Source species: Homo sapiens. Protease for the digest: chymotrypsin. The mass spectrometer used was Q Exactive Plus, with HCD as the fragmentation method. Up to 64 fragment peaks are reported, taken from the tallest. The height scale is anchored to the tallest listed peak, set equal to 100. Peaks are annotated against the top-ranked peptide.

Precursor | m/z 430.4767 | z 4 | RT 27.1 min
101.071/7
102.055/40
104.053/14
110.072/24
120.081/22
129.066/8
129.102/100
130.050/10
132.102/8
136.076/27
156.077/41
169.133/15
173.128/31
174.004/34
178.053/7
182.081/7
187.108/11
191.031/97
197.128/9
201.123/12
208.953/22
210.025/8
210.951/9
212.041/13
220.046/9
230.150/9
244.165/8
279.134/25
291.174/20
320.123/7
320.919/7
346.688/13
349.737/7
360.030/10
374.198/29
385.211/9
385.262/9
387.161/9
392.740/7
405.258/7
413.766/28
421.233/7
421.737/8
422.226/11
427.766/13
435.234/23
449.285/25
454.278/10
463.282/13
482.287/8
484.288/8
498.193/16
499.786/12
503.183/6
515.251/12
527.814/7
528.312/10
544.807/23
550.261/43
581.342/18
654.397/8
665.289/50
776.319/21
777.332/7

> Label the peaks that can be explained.
y1 +Y	182.081
y2 +P	279.134
y3 +R	435.234
y4 +D	550.261
y5 +D	665.289
b8++	427.766
b9++ +A	463.282
y6-H2O	776.319
b9-H2O++	454.278
DDR internal	387.161
imm(Q)	101.071
imm(E)	102.055
imm(Y)	136.076

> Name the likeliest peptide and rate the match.
1) LRQKSIGAAEDDRPY, 0.99